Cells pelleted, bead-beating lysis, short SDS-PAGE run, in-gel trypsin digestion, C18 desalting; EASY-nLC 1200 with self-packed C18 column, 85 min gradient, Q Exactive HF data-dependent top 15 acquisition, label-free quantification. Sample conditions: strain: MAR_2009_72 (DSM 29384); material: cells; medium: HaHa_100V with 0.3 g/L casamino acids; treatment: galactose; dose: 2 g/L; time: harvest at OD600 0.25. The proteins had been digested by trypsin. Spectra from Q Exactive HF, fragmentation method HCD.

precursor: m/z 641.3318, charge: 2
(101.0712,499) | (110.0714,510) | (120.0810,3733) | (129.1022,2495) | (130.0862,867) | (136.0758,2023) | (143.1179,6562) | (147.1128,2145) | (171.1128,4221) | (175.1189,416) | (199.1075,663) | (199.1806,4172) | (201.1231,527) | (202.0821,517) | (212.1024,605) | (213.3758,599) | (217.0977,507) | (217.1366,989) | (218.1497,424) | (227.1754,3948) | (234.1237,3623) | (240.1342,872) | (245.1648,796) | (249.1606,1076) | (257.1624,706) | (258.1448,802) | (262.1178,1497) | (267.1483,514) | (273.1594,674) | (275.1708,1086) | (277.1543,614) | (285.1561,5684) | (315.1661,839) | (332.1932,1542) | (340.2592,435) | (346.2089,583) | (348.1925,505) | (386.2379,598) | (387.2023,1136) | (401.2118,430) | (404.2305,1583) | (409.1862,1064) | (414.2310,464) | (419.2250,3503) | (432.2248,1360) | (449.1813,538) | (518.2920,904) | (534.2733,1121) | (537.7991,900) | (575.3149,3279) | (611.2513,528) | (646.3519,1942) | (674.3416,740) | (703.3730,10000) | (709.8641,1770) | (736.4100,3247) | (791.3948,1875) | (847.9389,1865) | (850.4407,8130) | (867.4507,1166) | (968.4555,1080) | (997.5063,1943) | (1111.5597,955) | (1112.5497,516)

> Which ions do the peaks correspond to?
y9 (703.3730); y10 (850.4407); a2 (143.1179); b3 (285.1561); b2 (171.1128); imm F (120.0810); NF-28 internal (234.1237); y5 (419.2250); y7 (575.3149); y1-18 (129.1022); y1 (147.1128); y11 (997.5063); y8 (646.3519); a4 (404.2305); y4 (332.1932); NF internal (262.1178); b4 (432.2248); y3 (275.1708); NFF internal (409.1862); y12 (1111.5597); y6 (518.2920); y1-17 (130.0862); y4-17 (315.1661); y3-17 (258.1448); a3 (257.1624); y2-17 (201.1231); SGG internal (202.0821); b3-18 (267.1483); y5-18 (401.2118); y2 (218.1497)

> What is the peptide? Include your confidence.
GINFFGAGVSGGAK, 0.99

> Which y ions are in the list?
y1, y2, y3, y4, y5, y6, y7, y8, y9, y10, y11 and y12.

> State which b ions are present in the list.
b2, b3 and b4.

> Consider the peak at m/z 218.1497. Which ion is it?
m/z 218.1497 is due to y2, that is, the last 2 residues (AK), charge 1+.